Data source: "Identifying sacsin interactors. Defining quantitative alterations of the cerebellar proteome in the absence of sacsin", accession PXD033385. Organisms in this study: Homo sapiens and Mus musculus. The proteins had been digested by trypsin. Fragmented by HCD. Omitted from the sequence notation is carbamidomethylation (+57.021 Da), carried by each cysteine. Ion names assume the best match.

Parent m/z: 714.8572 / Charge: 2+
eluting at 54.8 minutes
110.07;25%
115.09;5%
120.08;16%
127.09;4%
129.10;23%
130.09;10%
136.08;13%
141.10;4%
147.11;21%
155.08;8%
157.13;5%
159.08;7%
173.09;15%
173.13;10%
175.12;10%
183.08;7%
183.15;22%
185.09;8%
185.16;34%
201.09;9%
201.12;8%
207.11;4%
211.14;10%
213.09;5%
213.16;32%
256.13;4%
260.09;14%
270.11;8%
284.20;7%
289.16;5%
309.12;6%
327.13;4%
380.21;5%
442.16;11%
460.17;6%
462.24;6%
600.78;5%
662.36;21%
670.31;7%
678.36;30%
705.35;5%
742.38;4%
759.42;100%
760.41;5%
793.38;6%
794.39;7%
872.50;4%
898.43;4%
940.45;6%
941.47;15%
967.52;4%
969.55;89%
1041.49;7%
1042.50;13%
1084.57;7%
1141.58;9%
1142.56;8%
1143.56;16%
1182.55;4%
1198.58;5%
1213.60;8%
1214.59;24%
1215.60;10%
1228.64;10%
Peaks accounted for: y1 = 175.12; y3 = 462.24; y5 = 662.36; y6 = 759.42; y6 2+ = 380.21; y7 = 872.50; y8 = 969.55; y9 = 1084.57; y10 = 1141.58; y11 = 1228.64; b2 = 201.09; b5 = 460.17; b7 = 670.31; y6-NH3 = 742.38; b2-H2O = 183.08; b3-H2O = 270.11; b4-H2O = 327.13; b5-H2O = 442.16; a2 = 173.09; internal-AS = 159.08; internal-SI-CO = 173.13; internal-PI-CO = 183.15; internal-PS = 185.09; internal-SI = 201.12; internal-PI = 211.14; internal-DP = 213.09; internal-SGD = 260.09
Peptide matches:
  EASGDPIPSITWR (0.99)
Mods: none
Theoretical neutral mass: 1427.7045 Da
Precursor mass error: -3.2 ppm
Intensity explained: 51%
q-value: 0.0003
Precursor neutral mass: 1427.700 Da
Cleavage: one end was not made by the enzyme